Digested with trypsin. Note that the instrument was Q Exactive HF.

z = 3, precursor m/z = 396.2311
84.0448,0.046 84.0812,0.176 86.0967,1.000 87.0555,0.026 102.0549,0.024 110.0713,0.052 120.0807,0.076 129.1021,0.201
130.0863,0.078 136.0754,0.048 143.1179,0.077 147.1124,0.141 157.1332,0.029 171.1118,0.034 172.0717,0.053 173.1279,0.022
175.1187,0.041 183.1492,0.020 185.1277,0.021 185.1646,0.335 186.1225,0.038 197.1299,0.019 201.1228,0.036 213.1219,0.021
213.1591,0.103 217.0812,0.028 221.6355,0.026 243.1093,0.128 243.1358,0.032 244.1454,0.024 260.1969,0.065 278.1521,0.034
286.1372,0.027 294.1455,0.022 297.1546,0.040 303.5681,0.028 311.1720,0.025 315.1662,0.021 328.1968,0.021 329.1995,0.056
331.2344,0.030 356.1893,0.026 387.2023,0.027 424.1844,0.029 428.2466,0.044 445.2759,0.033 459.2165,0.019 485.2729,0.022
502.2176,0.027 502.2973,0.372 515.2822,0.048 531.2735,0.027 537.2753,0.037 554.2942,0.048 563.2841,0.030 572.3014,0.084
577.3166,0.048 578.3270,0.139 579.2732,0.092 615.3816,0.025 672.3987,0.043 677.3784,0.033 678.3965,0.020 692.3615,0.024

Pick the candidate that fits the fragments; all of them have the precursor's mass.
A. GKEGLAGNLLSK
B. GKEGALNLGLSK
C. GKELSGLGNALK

(C)

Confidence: confident
Annotation:
147.1124: y(1)
260.1969: y(2)
331.2344: y(3)
445.2759: y(4)
502.2973: y(5)
615.3816: y(6)
672.3987: y(7)
186.1225: b(2)
315.1662: b(3)
428.2466: b(4)
515.2822: b(5)
572.3014: b(6)
129.1021: y(1)-H2O
130.0863: y(1)-NH3
485.2729: y(5)-NH3
243.1358: y(5)-NH3++
328.1968: y(7)-NH3++
297.1546: b(3)-H2O
554.2942: b(6)-H2O
143.1179: int GL-CO
157.1332: int AL-CO
171.1118: int GL
172.0717: int GN
173.1279: int LS-CO
185.1277: int AL
201.1228: int LS
243.1093: int GNA
356.1893: int LGNA
84.0448: imm(E-H2O)
84.0812: imm(K-NH3)
86.0967: imm(L/I)
87.0555: imm(N)
102.0549: imm(E)